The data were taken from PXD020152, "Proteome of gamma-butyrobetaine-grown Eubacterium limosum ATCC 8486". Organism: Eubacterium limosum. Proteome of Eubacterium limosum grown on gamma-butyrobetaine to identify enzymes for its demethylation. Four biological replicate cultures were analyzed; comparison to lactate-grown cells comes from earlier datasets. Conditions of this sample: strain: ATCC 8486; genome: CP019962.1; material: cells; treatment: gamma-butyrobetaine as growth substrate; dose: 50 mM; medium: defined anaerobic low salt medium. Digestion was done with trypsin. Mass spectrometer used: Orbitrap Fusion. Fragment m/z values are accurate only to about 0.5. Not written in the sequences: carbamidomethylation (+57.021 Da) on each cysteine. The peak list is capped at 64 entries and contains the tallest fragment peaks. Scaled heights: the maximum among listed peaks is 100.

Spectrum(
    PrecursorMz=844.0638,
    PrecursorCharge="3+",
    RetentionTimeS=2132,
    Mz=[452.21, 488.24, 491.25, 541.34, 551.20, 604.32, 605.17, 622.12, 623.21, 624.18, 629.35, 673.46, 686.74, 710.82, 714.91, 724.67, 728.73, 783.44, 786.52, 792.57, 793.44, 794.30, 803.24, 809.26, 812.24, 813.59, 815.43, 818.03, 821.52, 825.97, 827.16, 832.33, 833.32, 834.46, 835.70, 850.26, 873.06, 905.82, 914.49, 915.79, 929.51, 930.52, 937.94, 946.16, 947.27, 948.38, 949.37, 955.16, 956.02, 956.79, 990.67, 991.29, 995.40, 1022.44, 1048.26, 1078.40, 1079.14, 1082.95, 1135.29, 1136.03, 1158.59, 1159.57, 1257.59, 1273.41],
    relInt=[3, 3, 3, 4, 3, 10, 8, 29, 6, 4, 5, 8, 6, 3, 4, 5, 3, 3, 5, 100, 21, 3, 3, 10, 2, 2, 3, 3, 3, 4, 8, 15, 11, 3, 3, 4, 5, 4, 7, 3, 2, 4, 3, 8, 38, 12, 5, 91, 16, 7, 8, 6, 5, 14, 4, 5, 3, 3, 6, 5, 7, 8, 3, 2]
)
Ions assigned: 488.24 y4; 673.46 y6 +NA; 786.52 y7 +L; 914.49 y9 +AG; 1158.59 y11 +DE; 1257.59 y12 +V; 629.35 y12^2+; 792.57 y15^2+ +PN[Deamidated]N; 955.16 y18^2+ +PID; 990.67 y19^2+ +A; 551.20 b4; 622.12 b5 +A; 832.33 b7 +PI; 947.27 b8 +D; 1159.57 b10 +PN[Deamidated]; 1273.41 b11 +N; 809.26 b14^2+ +VDE; 1022.44 b19^2+; 541.34 y5-H2O; 604.32 b5-H2O; 623.21 b5 iso1; 948.38 b8 iso1
Candidate: ECFNAPIDPN[Deamidated]NVDEAGLNALIDK
Confidence: 65%
Also possible: ECFNAPIDPNN[Deamidated]VDEAGLNALIDK, probability 35%
These differ only in where the modification sits.
Organism: Eubacterium limosum
Neutral mass: 2529.170 Da